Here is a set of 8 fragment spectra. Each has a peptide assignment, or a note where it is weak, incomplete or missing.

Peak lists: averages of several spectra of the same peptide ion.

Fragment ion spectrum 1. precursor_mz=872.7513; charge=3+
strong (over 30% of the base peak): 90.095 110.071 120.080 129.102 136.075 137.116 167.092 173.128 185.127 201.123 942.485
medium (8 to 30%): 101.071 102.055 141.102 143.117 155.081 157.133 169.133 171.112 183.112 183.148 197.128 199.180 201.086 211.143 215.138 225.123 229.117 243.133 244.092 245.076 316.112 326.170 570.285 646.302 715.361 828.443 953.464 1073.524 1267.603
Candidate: TVEDAVKEM[Carbamidomethyl]LEHM[Carbamidomethyl]ASTLAQGER[Carbamidomethyl]
Confidence: very weak
Lower-ranked matches: TVEDAVK[Carbamidomethyl]EMLEHM[Carbamidomethyl]ASTLAQGER[Carbamidomethyl] - very weak; TVEDAVKEMLEH[Carbamidomethyl]M[Carbamidomethyl]ASTLAQGER[Carbamidomethyl] - very weak
Positional isomers that this scan does not fully resolve.
Peak labels for the leading candidate:
- b2, 201.123
- y3-NH3^2, 201.086
- b2-H2O, 183.112
- a2, 173.128
- internal EDA, 316.112
- imm. Q, 101.071
- imm. E, 102.055
- imm. H, 110.071

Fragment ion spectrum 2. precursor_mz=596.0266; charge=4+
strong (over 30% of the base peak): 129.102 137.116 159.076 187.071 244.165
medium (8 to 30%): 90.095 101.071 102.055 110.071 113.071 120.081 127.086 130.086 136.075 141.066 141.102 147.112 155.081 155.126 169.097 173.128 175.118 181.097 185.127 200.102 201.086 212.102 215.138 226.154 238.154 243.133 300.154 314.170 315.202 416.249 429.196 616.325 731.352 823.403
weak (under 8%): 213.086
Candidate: ADSAEVSMIPSTKADM[Oxidation]DAETAPK
Confidence: weak
Lower-ranked matches: ADSAEVSM[Oxidation]IPSTKADMDAETAPK - very weak
Positional isomers that this scan does not fully resolve.
Peak labels for the leading candidate:
- y1, 147.112
- y2, 244.165
- y3, 315.202
- y4, 416.249
- y6, 616.325
- y7, 731.352
- b2, 187.071
- y1-H2O, 129.102
- y1-NH3, 130.086
- y2-H2O, 226.154
- y6-NH3^2, 300.154
- a2, 159.076
- imm. E, 102.055

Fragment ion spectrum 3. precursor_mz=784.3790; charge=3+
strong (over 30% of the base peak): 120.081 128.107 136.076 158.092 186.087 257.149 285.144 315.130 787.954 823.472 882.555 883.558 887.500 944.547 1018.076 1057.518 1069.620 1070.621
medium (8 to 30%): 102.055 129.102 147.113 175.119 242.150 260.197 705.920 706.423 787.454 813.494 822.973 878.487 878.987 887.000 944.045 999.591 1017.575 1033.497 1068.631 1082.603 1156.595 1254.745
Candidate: [Carbamyl]-LEEIQEC[Carbamidomethyl]HLVSGDFDYLLK
Confidence: strong
Lower-ranked matches: n/a
Bond coverage: 5 of 18
Peak labels:
- y1, 147.113
- y2, 260.197
- y9, 1057.518
- y10, 1156.595
- y17^2, 1033.497
- a1, 129.102
- imm. E, 102.055
- imm. F, 120.081
- imm. Y, 136.076

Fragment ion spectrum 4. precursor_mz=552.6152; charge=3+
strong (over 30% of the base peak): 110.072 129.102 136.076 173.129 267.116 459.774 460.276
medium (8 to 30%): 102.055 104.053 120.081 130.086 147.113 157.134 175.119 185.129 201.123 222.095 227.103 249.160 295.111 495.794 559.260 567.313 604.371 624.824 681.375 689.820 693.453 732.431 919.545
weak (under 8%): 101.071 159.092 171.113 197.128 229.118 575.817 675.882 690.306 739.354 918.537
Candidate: MYLDTSNVQSLKEK
Confidence: strong
Lower-ranked matches: n/a
Bond coverage: 6 of 13
Peak labels:
- y1, 147.113
- y5, 604.371
- y6, 732.431
- y10^2, 567.313
- y11^2, 624.824
- y12^2, 681.375
- b2, 295.111
- y1-H2O, 129.102
- y1-NH3, 130.086
- a2, 267.116
- imm. Q, 101.071
- imm. E, 102.055
- imm. M, 104.053
- imm. Y, 136.076

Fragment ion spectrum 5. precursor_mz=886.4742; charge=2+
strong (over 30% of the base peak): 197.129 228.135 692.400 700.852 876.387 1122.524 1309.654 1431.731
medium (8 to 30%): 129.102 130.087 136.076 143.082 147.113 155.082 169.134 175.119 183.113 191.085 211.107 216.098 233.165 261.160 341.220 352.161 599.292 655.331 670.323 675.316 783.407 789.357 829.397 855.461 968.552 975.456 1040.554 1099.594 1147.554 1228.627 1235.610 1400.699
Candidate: LNIPVIFVSGGPM[Carbamyl]EAGK
Confidence: very strong
Lower-ranked matches: n/a
Bond coverage: 9 of 16
Peak labels:
- y1, 147.113
- y6, 675.316
- y8, 789.357
- y9, 876.387
- y10, 975.456
- y11, 1122.524
- y12, 1235.610
- y14, 1431.731
- b2, 228.135
- b3, 341.220
- y1-H2O, 129.102
- y1-NH3, 130.087
- b2-NH3, 211.107

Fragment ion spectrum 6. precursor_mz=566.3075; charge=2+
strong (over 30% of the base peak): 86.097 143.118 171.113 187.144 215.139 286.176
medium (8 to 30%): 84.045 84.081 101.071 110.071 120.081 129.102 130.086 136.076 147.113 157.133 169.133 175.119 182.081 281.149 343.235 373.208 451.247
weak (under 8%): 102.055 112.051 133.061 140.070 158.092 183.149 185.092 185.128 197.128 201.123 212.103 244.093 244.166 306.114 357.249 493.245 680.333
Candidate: QTADILM[Oxidation]PVK
Confidence: weak
Lower-ranked matches: n/a
Peak labels:
- y1, 147.113
- y3, 343.235
- y1-H2O, 129.102
- y1-NH3, 130.086
- b2-H2O, 212.103
- a1, 101.071
- imm. Q-NH3, 84.045
- imm. K-NH3, 84.081
- imm. L/I, 86.097

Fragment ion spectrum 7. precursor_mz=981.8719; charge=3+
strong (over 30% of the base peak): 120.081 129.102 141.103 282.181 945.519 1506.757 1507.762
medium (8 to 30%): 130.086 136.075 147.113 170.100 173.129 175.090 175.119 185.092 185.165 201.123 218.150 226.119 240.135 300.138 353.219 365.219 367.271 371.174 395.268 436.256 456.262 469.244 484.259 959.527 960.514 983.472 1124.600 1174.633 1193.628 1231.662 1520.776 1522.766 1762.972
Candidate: MAPALLTGNTIVI[Methyl]KPSEFTPNNAIAFAK
Confidence: strong
Lower-ranked matches: n/a
Bond coverage: 10 of 27
Peak labels:
- y1, 147.113
- y2, 218.150
- y3, 365.219
- y4, 436.256
- y9, 945.519
- y11, 1193.628
- y14, 1506.757
- b3, 300.138
- b4, 371.174
- b5, 484.259
- y1-H2O, 129.102
- y1-NH3, 130.086
- y2-NH3, 201.123
- a2, 175.090
- a5, 456.262
- internal APA, 240.135
- internal PAL, 282.181
- internal APAL, 353.219
- internal PALL, 395.268
- imm. F, 120.081
- y14 isotope, 1507.762

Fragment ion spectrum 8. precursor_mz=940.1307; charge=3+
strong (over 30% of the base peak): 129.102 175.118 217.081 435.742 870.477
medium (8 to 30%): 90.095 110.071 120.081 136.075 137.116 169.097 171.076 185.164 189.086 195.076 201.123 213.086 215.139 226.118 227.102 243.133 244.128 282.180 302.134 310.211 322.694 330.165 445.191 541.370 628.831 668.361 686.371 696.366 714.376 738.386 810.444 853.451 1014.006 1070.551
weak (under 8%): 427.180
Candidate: TDLDKLVIEM[Oxidation]E[Carboxy]TNGTIDPEEAIRR
Confidence: weak
Lower-ranked matches: TDLDKLVIE[Carboxy]M[Oxidation]ETNGTIDPEEAIRR - weak
Positional isomers that this scan does not fully resolve.
Peak labels for the leading candidate:
- y1, 175.118
- y5^2, 322.694
- y7, 870.477
- y7^2, 435.742
- y11^2, 628.831
- b2, 217.081
- b3, 330.165
- b4, 445.191
- b6, 686.371
- y7-NH3, 853.451
- b4-H2O, 427.180
- b6-H2O, 668.361
- a2, 189.086
- internal DP, 213.086
- internal TI, 215.139
- internal PE, 227.102
- internal IE, 243.133
- internal DK, 244.128
- internal PEEAIR, 696.366

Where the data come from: This one is from Escherichia coli. Dissociation method: HCD.